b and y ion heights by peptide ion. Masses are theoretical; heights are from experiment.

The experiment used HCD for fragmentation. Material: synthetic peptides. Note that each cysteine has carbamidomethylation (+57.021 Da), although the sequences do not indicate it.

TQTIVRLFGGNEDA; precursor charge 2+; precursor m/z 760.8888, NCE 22
* {205.0819, 10%} "y2"
* {230.1135, 89%} "b2"
* {331.1612, 26%} "b3"
* {334.1245, 9%} "y3"
* {444.2453, 15%} "b4"
* {448.1674, 7%} "y4"
* {505.1889, 17%} "y5"
* {543.3137, 12%} "b5"
* {562.2103, 58%} "y6"
* {594.3302, 7%} "b11²⁺"
* {646.3357, 4%} "y12²⁺"
* {658.8515, 50%} "b12²⁺"
* {699.4148, 21%} "b6"
* {709.2787, 29%} "y7"
* {716.3650, 62%} "b13²⁺"
* {812.4988, 36%} "b7"
* {822.3629, 11%} "y8"
* {959.5673, 100%} "b8"
* {978.4639, 34%} "y9"
* {1016.5887, 26%} "b9"
* {1073.6102, 8%} "b10"
* {1077.5323, 37%} "y10"
* {1187.6531, 15%} "b11"
* {1190.6165, 19%} "y11"
* {1291.6641, 50%} "y12"
* {1316.6957, 7%} "b12"

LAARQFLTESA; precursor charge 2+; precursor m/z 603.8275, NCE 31
* {177.0870, 99%} "y2"
* {185.1284, 21%} "b2"
* {256.1656, 3%} "b3"
* {306.1296, 12%} "y3"
* {344.2005, 11%} "b6²⁺"
* {400.7425, 6%} "b7²⁺"
* {407.1772, 10%} "y4"
* {412.2667, 10%} "b4"
* {451.2664, 20%} "b8²⁺"
* {515.7877, 11%} "b9²⁺"
* {520.2613, 3%} "y5"
* {540.3253, 8%} "b5"
* {559.3036, 7%} "b10²⁺"
* {687.3937, 41%} "b6"
* {800.4777, 100%} "b7"
* {901.5254, 53%} "b8"
* {951.4894, 4%} "y8"
* {1022.5266, 13%} "y9"
* {1030.5680, 69%} "b9"
* {1093.5636, 4%} "y10"
* {1117.6000, 3%} "b10"

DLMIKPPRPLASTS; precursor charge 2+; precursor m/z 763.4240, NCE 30
* {104.0524, 6%} "Imm-M"
* {207.0975, 1%} "y2"
* {229.1183, 28%} "b2"
* {360.1588, 59%} "b3"
* {463.2587, 5%} "y9²⁺"
* {473.2428, 10%} "b4"
* {527.3062, 11%} "y10²⁺"
* {575.3035, 2%} "y6"
* {583.8482, 2%} "y11²⁺"
* {649.3685, 6%} "y12²⁺"
* {660.3788, 1%} "b12²⁺"
* {698.3906, 1%} "b6"
* {705.9105, 5%} "y13²⁺"
* {710.9027, 2%} "b13²⁺"
* {731.4046, 3%} "y7"
* {828.4574, 6%} "y8"
* {925.5101, 100%} "y9"
* {1053.6051, 23%} "y10"
* {1166.6892, 7%} "y11"
* {1297.7296, 2%} "y12"

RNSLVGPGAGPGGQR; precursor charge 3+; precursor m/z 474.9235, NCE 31
* {175.1190, 10%} "y1"
* {236.1373, 3%} "b4²⁺"
* {257.6403, 48%} "y5²⁺"
* {271.1513, 2%} "b2"
* {285.6715, 3%} "b5²⁺"
* {286.1510, 16%} "y6²⁺"
* {314.1823, 5%} "b6²⁺"
* {358.1833, 10%} "b3"
* {360.1990, 7%} "y3"
* {362.7086, 5%} "b7²⁺"
* {391.2194, 13%} "b8²⁺"
* {398.7067, 47%} "y9²⁺"
* {417.2205, 38%} "y4"
* {426.7379, 3%} "b9²⁺"
* {427.2174, 15%} "y10²⁺"
* {471.2674, 45%} "b4"
* {476.7516, 2%} "y11²⁺"
* {514.2732, 85%} "y5"
* {570.3358, 62%} "b5"
* {571.2947, 98%} "y6"
* {627.3573, 100%} "b6"
* {642.3318, 29%} "y7"
* {699.3533, 61%} "y8"
* {781.4315, 42%} "b8"
* {796.4060, 15%} "y9"
* {852.4686, 11%} "b9"
* {853.4275, 19%} "y10"
* {909.4901, 13%} "b10"

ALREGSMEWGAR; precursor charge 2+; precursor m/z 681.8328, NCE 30
* {175.1190, 62%} "y1"
* {185.1284, 21%} "b2"
* {303.1775, 7%} "y3"
* {341.2296, 22%} "b3"
* {470.2722, 9%} "b4"
* {489.2568, 100%} "y4"
* {559.2584, 10%} "b10²⁺"
* {589.7722, 6%} "y10²⁺"
* {618.2994, 7%} "y5"
* {646.3142, 6%} "y11²⁺"
* {745.3661, 16%} "b7"
* {749.3399, 7%} "y6"
* {836.3719, 20%} "y7"
* {874.4088, 90%} "b8"
* {893.3934, 56%} "y8"
* {1022.4360, 76%} "y9"
* {1060.4880, 27%} "b9"
* {1117.5095, 31%} "b10"
* {1188.5466, 36%} "b11"

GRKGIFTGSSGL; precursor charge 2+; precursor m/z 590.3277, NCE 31
* {132.1019, 69%} "y1"
* {189.1234, 100%} "y2"
* {214.1299, 20%} "b2"
* {276.1554, 71%} "y3"
* {342.2248, 16%} "b3"
* {363.1874, 11%} "y4"
* {409.2376, 23%} "b8²⁺"
* {420.2089, 13%} "y5"
* {452.7536, 29%} "b9²⁺"
* {496.2696, 36%} "b10²⁺"
* {512.3303, 54%} "b5"
* {524.7803, 60%} "b11²⁺"
* {659.3987, 90%} "b6"
* {668.3250, 15%} "y7"
* {760.4464, 49%} "b7"
* {817.4679, 84%} "b8"
* {904.4999, 94%} "b9"
* {991.5320, 49%} "b10"
* {1048.5535, 69%} "b11"